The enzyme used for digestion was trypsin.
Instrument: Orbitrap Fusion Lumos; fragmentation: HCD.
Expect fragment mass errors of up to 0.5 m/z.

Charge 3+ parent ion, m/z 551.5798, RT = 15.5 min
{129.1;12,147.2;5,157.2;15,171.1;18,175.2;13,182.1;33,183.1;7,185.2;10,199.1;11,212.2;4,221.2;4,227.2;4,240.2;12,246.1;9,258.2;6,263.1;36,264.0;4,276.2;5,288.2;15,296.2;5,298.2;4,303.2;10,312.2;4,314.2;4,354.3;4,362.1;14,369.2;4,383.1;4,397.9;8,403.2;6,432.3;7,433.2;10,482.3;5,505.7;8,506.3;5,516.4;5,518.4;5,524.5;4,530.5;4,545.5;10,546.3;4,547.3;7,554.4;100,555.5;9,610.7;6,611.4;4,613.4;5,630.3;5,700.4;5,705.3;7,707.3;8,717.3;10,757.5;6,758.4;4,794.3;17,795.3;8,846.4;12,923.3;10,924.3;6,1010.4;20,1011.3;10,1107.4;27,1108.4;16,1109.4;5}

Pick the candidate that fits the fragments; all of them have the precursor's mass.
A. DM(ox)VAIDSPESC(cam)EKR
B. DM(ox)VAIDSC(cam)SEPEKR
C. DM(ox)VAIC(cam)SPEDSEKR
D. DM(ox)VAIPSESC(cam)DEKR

D. How many b and y ions does each candidate match? 11 for A, 10 for B, 10 for C and 18 for D.

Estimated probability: 99%
Labelled peaks: 157.2 -> y1-H2O+, 175.2 -> y1+, 263.1 -> b2+, 303.2 -> y2+, 354.3 -> y5++, 362.1 -> b3+, 432.3 -> y3+, 433.2 -> b4+, 505.7 -> y8++, 547.3 -> y4+, 554.4 -> y9++, 610.7 -> y10++, 707.3 -> y5+, 794.3 -> y6+, 795.3 -> y6+ isotope, 923.3 -> y7+, 924.3 -> y7+ isotope, 1010.4 -> y8+, 1011.3 -> y8+ isotope, 1107.4 -> y9+, 1108.4 -> y9+ isotope